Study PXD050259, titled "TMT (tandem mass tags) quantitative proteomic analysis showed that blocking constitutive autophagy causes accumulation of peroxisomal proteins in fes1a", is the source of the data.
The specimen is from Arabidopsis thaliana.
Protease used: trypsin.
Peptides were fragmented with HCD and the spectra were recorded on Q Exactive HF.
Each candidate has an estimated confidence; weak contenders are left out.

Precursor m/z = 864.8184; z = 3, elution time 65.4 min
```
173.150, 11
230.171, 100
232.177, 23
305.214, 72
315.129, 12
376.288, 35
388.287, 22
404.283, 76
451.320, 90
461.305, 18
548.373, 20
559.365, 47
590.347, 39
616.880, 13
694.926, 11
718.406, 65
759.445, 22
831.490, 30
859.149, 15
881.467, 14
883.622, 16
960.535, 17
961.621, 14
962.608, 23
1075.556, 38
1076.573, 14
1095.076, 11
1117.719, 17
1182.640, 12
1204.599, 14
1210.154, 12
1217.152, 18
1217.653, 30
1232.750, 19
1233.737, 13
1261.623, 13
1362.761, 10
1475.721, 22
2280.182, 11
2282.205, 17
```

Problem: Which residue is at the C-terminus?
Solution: K, lysine.

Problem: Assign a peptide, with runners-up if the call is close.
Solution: (tmtpro)-VGEQLEDEGVDSFK(tmtpro)K(tmtpro) (0.99)

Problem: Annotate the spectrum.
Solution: 451.320 y1 | 883.622 y2 | 1117.719 y4 | 559.365 y4++ | 1232.750 y5 | 616.880 y5++ | 694.926 y7++ | 759.445 y8++ | 1095.076 y14++ | 404.283 b1 | 461.305 b2 | 590.347 b3 | 718.406 b4 | 831.490 b5 | 960.535 b6 | 1075.556 b7 | 1204.599 b8 | 1261.623 b9 | 1475.721 b11 | 376.288 a1 | 859.149 prec-NH3+++ | 315.129 internal GEQ | 305.214 cleaved tag

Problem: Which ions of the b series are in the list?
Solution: b1, b2, b3, b4, b5, b6, b7, b8, b9 and b11.